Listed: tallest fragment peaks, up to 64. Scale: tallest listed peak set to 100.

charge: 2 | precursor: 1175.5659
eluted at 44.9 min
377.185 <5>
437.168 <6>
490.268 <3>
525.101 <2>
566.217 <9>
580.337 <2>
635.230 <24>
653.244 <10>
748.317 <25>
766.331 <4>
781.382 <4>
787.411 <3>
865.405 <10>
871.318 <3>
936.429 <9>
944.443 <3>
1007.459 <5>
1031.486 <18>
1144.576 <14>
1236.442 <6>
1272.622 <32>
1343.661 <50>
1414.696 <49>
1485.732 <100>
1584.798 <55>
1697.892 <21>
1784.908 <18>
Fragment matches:
377.19 y3 +SDR
490.27 y4 +I
781.38 y6 +QY
944.44 y7 +Y
1031.49 y8 +S
1144.58 y9 +L
1272.62 y10 +Q
1343.66 y11 +A
1414.70 y12 +A
1485.73 y13 +A
1584.80 y14 +V
1697.89 y15 +L
1784.91 y16 +S
437.17 b3 +[Carbamidomethyl]-YTD
566.22 b4 +E
653.24 b5 +S
766.33 b6 +L
865.41 b7 +V
936.43 b8 +A
1007.46 b9 +A
635.23 b5-H2O
748.32 b6-H2O
Peptide: [Carbamidomethyl]-YTDESLVAAAQLSYQYISDR
Reliability: 60%
Competing matches: YTD[Carbamidomethyl]ESLVAAAQLSYQYISDR, probability 10%
The peaks do not settle the modification site.

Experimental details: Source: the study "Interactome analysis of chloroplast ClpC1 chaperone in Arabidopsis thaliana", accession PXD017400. The sample was taken from Arabidopsis thaliana. Conditions of this sample: material: rosette leaf, StrepTactin affinity eluate. The proteins were cleaved with trypsin. Instrument = Q Exactive.